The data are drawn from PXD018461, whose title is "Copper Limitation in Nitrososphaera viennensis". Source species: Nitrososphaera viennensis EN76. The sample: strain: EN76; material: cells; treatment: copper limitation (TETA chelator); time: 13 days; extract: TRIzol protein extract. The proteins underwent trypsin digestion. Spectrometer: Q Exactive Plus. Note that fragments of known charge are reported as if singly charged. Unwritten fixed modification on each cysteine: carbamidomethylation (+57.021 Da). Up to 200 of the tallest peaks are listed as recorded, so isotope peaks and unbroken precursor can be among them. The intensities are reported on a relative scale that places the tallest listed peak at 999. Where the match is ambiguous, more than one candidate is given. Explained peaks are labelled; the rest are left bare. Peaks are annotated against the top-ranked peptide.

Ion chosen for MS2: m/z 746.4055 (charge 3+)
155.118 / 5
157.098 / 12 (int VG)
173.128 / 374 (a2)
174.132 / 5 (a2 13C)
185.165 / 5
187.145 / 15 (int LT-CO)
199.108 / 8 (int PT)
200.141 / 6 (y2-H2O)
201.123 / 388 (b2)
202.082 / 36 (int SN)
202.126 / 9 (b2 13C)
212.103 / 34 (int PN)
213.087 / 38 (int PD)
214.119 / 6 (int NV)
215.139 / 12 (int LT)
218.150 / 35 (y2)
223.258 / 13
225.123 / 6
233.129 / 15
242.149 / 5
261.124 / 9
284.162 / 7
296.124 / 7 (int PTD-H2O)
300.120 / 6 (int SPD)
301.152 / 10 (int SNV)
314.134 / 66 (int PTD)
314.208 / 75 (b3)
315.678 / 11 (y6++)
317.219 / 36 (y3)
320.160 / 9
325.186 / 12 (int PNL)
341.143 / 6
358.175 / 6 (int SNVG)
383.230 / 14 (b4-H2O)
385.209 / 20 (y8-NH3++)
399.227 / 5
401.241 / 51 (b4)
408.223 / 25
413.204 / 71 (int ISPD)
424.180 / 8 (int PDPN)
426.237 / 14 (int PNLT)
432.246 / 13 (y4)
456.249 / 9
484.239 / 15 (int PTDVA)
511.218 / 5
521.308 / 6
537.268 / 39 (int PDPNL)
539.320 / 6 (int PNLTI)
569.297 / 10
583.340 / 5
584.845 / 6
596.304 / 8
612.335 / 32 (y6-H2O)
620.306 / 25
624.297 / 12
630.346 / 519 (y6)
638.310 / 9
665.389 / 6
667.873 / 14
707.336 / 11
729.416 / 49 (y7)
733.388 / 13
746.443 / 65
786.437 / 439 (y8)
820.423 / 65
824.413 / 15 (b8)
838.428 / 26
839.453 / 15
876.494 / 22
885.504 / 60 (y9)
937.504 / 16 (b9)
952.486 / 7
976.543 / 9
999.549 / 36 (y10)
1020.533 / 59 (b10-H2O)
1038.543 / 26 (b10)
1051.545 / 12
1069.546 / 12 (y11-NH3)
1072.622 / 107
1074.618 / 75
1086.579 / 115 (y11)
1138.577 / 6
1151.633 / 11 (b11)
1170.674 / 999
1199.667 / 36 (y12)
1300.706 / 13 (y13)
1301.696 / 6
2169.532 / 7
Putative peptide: TVISPDPNLTISNVGVPTDVAK, 0.99
Mods: none
Molecular formula: C98H165N25O34
Calculated mass: 2236.1951 Da
Cleavages seen: 15 of 21
Species: Nitrososphaera viennensis
Neutral mass: 2236.195 Da
Stretches of unproven order: T1-V2, P5-N8, P17-T18, A21-K22